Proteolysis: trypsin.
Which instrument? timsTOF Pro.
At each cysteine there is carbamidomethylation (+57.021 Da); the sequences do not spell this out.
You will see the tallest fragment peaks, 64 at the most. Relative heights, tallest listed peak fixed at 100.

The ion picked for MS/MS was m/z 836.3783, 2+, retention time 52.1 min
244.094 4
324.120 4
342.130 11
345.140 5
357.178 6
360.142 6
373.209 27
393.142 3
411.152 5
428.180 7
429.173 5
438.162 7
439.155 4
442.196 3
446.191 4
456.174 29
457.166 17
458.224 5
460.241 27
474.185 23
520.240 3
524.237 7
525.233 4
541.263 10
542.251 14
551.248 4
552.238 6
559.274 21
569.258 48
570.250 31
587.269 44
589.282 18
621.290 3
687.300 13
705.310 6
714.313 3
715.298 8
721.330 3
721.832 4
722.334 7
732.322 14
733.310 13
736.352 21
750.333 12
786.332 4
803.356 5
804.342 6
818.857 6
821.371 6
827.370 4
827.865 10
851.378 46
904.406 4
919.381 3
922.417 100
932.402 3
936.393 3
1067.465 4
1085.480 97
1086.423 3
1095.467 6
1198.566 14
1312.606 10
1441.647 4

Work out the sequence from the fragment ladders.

A neutral mass of 1670.742 Da follows from the precursor at m/z 836.3783 with charge 2+.

We read the y series from the C-terminus, starting from water plus a proton (19.018):
y 373.209: +354.191 = unidentified residues
y 460.241: +87.032 = S
y 589.282: +129.041 = E
y 736.352: +147.070 = F
y 851.378: +115.026 = D
y 922.417: +71.039 = A
y 1085.480: +163.063 = Y
y 1198.566: +113.086 = L/I
y 1312.606: +114.040 = N
y 1441.647: +129.041 = perhaps E
From the last y ion to the intact peptide (MH+): 230.10 = a gap consistent with E + T, or M + V

With a proton (1.007) as the starting point, the b ladder from the N-terminus reads:
b 360.142: +359.135 = unidentified residues
b 474.185: +114.043 = N
b 587.269: +113.084 = L/I
b 750.333: +163.064 = Y
b 821.371: +71.038 = A
b 936.393: +115.022 = D

Combined: <gap 230.10><gap 129.041>NLYADFES<gap 354.191>. These steps give only the mass of each gap. L = Leu or Ile.

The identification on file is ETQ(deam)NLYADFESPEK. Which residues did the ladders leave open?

The gap of 230.10 is ET, calculated 230.090.
The gap of 129.041 is Q(deam), calculated 129.043.
The gap of 354.191 is PEK, calculated 354.190.
The peptide's calculated mass is 1670.731 Da.

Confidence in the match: firm, 99%
Annotation: 244.094 = int(Q(deam)N), 342.130 = b3-H2O, 345.140 = int(TQ(deam)N), 357.178 = int(Q(deam)NL), 360.142 = b3, 373.209 = y3, 446.191 = a4, 456.174 = b4-H2O, 458.224 = int(TQ(deam)NL), 460.241 = y4, 474.185 = b4, 520.240 = int(Q(deam)NLY), 559.274 = a5, 569.258 = b5-H2O, 587.269 = b5, 589.282 = y5, 721.330 = y12^2, 721.832 = y12^2 iso1, 722.334 = a6, 732.322 = b6-H2O, 733.310 = b6-NH3, 736.352 = y6, 750.333 = b6, 803.356 = b7-H2O, 804.342 = b7-NH3, 821.371 = b7, 827.370 = prec-H2O^2, 827.865 = prec-NH3^2, 851.378 = y7, 904.406 = y8-H2O, 922.417 = y8, 936.393 = b8, 1067.465 = y9-H2O, 1085.480 = y9, 1198.566 = y10, 1312.606 = y11, 1441.647 = y12